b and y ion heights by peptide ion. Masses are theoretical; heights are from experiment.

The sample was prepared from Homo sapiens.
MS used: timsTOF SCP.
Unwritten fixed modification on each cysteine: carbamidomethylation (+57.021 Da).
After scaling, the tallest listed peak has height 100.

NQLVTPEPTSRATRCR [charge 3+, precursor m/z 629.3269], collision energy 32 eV
356.193: 47% [b3] / 665.836: 77% [y11^2] / 698.365: 75% [b13^2] /
765.894: 100% [y13^2] / 822.436: 74% [y14^2] / 879.457: 84% [b8]

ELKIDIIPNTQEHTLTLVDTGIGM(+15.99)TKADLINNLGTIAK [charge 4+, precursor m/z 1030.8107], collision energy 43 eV
371.229: 37% [b3] / 599.340: 18% [b5] / 602.387: 22% [y6] /
825.508: 28% [b7] / 830.473: 21% [y8] / 873.475: 17% [b15^2] /
1031.546: 100% [y20^2] / 1137.622: 27% [y22^2] / 1138.113: 11% [b20^2]

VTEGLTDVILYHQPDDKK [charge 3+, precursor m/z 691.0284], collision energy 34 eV
275.208: 33% [y2] / 330.166: 35% [b3] / 387.187: 48% [b4] /
390.235: 43% [y3] / 500.271: 59% [b5] / 515.751: 55% [y8^2] /
572.293: 33% [y9^2] / 602.314: 70% [y5] / 628.835: 43% [y10^2] /
671.356: 29% [b12^2] / 678.370: 50% [y11^2] / 716.346: 22% [b7] /
730.373: 37% [y6] / 735.883: 51% [y12^2] / 786.407: 90% [y13^2] /
841.425: 46% [b15^2] / 842.949: 25% [y14^2] / 867.432: 38% [y7] /
871.460: 100% [y15^2] / 898.939: 22% [b16^2] / 935.981: 42% [y16^2] /
986.505: 64% [y17^2] / 1030.495: 18% [y8] / 1143.579: 12% [y9]

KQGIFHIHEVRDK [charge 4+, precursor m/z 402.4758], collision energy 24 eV
259.158: 70% [y4^2] / 262.140: 24% [y2] / 392.209: 87% [y6^2] /
448.751: 25% [y7^2] / 481.272: 46% [b8^2] / 517.281: 45% [y8^2] /
517.309: 65% [y4] / 590.815: 38% [y9^2] / 646.352: 31% [y5] /
647.357: 100% [y10^2] / 675.867: 5% [y11^2] / 711.394: 38% [b6] /
783.411: 45% [y6]

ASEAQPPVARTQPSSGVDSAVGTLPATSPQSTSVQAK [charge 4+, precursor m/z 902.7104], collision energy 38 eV
218.150: 63% [y2] / 288.119: 45% [b3] / 359.156: 69% [b4] /
360.698: 7% [y7^2] / 445.277: 80% [y4] / 487.215: 65% [b5] /
516.770: 100% [y10^2] / 584.267: 52% [b6] / 651.338: 96% [y13^2] /
707.880: 60% [y14^2] / 786.915: 65% [y16^2] / 832.424: 64% [b17^2] /
836.449: 59% [y17^2] / 933.453: 75% [b19^2] / 945.500: 50% [y9] /
968.972: 52% [b20^2] / 1018.506: 80% [b21^2] / 1032.532: 52% [y10] /
1047.016: 46% [b22^2] / 1051.042: 90% [y22^2] / 1133.580: 45% [y11] /
1301.670: 40% [y13]

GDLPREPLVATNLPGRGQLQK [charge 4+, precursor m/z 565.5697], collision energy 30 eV
383.193: 44% [b4] / 383.198: 47% [b7^2] / 388.255: 33% [y3] /
439.740: 67% [b8^2] / 442.259: 100% [y8^2] / 489.274: 53% [b9^2] /
498.801: 49% [y9^2] / 539.294: 52% [b5] / 555.823: 37% [y10^2] /
606.346: 81% [y11^2] / 632.338: 29% [b12^2] / 641.865: 45% [y12^2] /
668.336: 33% [b6] / 691.399: 34% [y13^2] / 737.407: 25% [b14^2] /
765.389: 33% [b7] / 786.458: 19% [y7] / 878.473: 39% [b8] /
883.511: 54% [y8] / 977.541: 20% [b9] / 1110.638: 13% [y10]

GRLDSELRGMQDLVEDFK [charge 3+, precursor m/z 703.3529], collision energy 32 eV
294.181: 58% [y2] / 442.241: 51% [b4] / 464.254: 92% [b8^2] /
538.251: 33% [y4] / 658.315: 20% [b6] / 679.828: 54% [b12^2] /
750.403: 44% [y6] / 771.400: 37% [b7] / 833.909: 59% [y14^2] /
850.425: 31% [b15^2] / 907.939: 35% [b16^2] / 981.473: 100% [b17^2] /
993.489: 60% [y8] / 1579.778: 6% [y13]

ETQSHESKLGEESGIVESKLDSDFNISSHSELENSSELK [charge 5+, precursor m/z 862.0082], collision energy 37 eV
476.271: 53% [y4] / 712.290: 50% [b6] / 750.334: 85% [b14^2] /
806.389: 73% [y7] / 806.876: 72% [b15^2] / 856.410: 100% [b16^2] /
919.473: 43% [y8] / 1028.495: 8% [b19^2]

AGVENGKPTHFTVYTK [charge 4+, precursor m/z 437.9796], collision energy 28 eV
248.160: 71% [y2] / 411.224: 63% [y3] / 448.237: 55% [y7^2] /
510.292: 45% [y4] / 528.241: 29% [b6] / 611.335: 42% [y10^2] /
611.340: 39% [y5] / 696.867: 100% [y12^2] / 758.408: 66% [y6] /
761.388: 86% [y13^2] / 996.515: 27% [y8] / 1093.568: 61% [y9]

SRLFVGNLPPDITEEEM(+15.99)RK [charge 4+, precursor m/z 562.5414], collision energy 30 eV
504.293: 62% [b4] / 526.258: 100% [y8^2] / 603.361: 71% [b5] /
632.298: 97% [y10^2] / 660.383: 35% [b6] / 680.824: 94% [y11^2] /
774.426: 47% [b7] / 794.388: 39% [y13^2]

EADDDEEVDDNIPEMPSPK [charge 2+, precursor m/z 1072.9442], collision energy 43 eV
428.250: 80% [y4] / 546.168: 99% [b5] / 675.210: 58% [b6] /
688.333: 65% [y6] / 785.386: 100% [y7] / 804.253: 60% [b7] /
898.470: 70% [y8] / 903.321: 84% [b8]

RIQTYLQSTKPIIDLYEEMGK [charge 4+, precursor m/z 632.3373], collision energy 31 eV
331.685: 49% [b5^2] / 335.175: 67% [y3] / 388.227: 51% [b6^2] /
398.251: 38% [b3] / 452.256: 55% [b7^2] / 464.217: 46% [y4] /
499.299: 59% [b4] / 593.260: 48% [y5] / 610.343: 42% [b10^2] /
662.362: 100% [b5] / 715.412: 42% [b12^2] / 756.323: 46% [y6] /
768.903: 51% [y13^2] / 775.446: 18% [b6] / 829.467: 35% [b14^2] /
869.407: 19% [y7] / 876.448: 46% [y15^2] / 886.009: 49% [b15^2] /
903.505: 20% [b7] / 984.434: 20% [y8] / 990.537: 24% [b8] /
1097.518: 33% [y9]

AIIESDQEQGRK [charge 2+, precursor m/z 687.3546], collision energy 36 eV
298.213: 100% [b3] / 303.214: 78% [y2] / 360.235: 69% [y3] /
427.255: 77% [b4] / 488.294: 34% [y4] / 514.287: 58% [b5] /
617.337: 51% [y5] / 629.314: 38% [b6] / 745.395: 52% [y6] /
860.422: 65% [y7] / 886.415: 35% [b8] / 947.454: 70% [y8] /
1076.497: 69% [y9]

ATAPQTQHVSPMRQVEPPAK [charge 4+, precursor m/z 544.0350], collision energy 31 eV
315.203: 61% [y3] / 412.255: 100% [y4] / 541.298: 44% [y5] /
576.813: 27% [y10^2] / 620.329: 14% [y11^2] / 669.864: 44% [y12^2] /
738.393: 21% [y13^2] / 767.383: 25% [b14^2] / 802.422: 29% [y14^2] /
852.946: 33% [y15^2] / 965.502: 34% [y17^2]